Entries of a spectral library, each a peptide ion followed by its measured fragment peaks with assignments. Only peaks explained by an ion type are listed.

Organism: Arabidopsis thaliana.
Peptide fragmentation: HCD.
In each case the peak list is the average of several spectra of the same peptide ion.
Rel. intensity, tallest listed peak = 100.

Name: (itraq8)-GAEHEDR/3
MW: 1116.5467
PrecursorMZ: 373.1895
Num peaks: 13
102.055 8 immonium E
110.071 100 immonium H
158.092 8 y1-NH3+
175.119 36 y1+
249.097 8 int. EH-H2O
267.109 8 int. EH
278.627 7 y4++
290.146 10 y2+
362.230 31 b1+
405.272 9 a2+
419.185 11 y3+
433.268 10 b2+
556.244 7 y4+
Chance of being right: 0.99

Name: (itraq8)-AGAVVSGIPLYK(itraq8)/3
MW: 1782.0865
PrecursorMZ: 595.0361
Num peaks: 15
136.075 22 immonium Y
183.149 69 int. IP-CO
211.144 21 int. IP
305.209 9 intact tag
376.246 30 b1+
433.267 34 b2+
451.314 32 y1+
476.309 22 a3+
504.304 100 b3+
575.378 13 a4+
603.373 70 b4+
614.377 28 y2+
702.441 16 b5+
727.458 10 y3+
824.514 22 y4+
Chance of being right: 0.99

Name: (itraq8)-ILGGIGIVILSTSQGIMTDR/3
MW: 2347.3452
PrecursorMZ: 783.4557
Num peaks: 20
175.118 37 y1+
273.120 12 y2-NH3+
305.208 8 intact tag
374.172 7 y3-NH3+
390.296 8 a1+
391.192 6 y3+
418.292 43 b1+
522.234 12 y4+
531.374 18 b2+
588.391 9 b3+
692.338 16 y6+
730.507 9 a5+
758.503 28 b5+
759.518 8 b5+ M+1
815.524 100 b6+
900.616 14 a7+
907.429 13 y8+
928.606 55 b7+
1095.512 17 y10+
1208.583 9 y11+
Chance of being right: 0.99

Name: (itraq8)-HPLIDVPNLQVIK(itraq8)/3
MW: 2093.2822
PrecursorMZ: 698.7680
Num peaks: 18
110.071 40 immonium H
183.149 32 int. PL-CO
184.108 10 int. PN-CO
211.144 23 int. PL
212.102 57 int. PN
221.638 11 b1++
270.164 14 b2++
305.209 14 intact tag
325.187 22 int. PNL
326.706 21 b3++
414.273 38 a1+
439.254 26 int. PLID
440.761 46 b5++
442.268 100 b1+
451.314 40 y1+
564.398 22 y2+
663.466 9 y3+
880.515 22 b5+
Chance of being right: 0.99